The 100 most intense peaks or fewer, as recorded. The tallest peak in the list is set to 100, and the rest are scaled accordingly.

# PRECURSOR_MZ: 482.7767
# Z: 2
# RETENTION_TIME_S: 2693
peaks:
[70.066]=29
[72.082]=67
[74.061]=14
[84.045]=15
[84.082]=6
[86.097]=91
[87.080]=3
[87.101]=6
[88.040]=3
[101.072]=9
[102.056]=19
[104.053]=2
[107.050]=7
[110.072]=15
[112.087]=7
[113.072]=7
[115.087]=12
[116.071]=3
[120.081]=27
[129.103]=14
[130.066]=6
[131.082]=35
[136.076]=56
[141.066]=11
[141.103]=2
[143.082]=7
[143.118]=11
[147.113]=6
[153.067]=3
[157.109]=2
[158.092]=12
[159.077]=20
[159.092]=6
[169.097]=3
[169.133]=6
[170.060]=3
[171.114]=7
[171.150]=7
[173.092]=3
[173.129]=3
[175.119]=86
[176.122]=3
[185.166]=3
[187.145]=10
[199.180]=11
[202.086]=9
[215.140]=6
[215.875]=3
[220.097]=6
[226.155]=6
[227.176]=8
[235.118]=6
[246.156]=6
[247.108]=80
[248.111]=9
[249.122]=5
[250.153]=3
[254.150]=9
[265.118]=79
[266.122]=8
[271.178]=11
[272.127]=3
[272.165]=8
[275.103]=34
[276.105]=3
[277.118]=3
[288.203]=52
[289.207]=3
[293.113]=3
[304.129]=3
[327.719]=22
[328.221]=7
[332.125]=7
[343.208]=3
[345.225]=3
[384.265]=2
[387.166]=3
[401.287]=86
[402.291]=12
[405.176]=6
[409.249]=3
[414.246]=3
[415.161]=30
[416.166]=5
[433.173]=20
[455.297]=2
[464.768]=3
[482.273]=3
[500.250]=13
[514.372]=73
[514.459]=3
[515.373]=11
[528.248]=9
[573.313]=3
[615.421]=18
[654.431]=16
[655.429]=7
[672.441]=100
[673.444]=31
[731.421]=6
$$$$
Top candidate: EYGTLLLR (prob. 99%)
Monoisotopic mass: 963.5389 Da
Intensity explained: 66%
Cleavages seen: 6 of 7
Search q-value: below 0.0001
Source protein: Acetoacetate decarboxylase (FRAAL3130, Q0RL31)
Location: 139-146
Interpreted peaks:
74.061 imm. T
84.045 imm. E-H2O
86.097 imm. L/I
87.101 imm. L/I isotope
102.056 a1
112.087 imm. R-NH3
131.082 internal-GT-CO
136.076 imm. Y
141.066 internal-GT-H2O
157.109 y1-H2O
158.092 y1-NH3
159.077 internal-GT
175.119 y1
176.122 y1 isotope
187.145 internal-TL-CO
199.180 internal-LL-CO
215.140 internal-TL
227.176 internal-LL
265.118 a2
266.122 a2 isotope
271.178 y2-NH3
275.103 b2-H2O
276.105 b2-H2O isotope
288.203 y2
289.207 y2 isotope
293.113 b2
327.719 y6-H2O²⁺
328.221 internal-TLL
332.125 b3-H2O
384.265 y3-NH3
401.287 y3
402.291 y3 isotope
409.249 y7-H2O²⁺
433.173 b4-H2O
514.372 y4
515.373 y4 isotope
615.421 y5
654.431 y6-H2O
655.429 y6-H2O isotope
672.441 y6
673.444 y6 isotope

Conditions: Source species: Frankia alni ACN14a. Sample conditions: strain: ACN14a. The peptides result from digestion with trypsin. The data come from Q Exactive.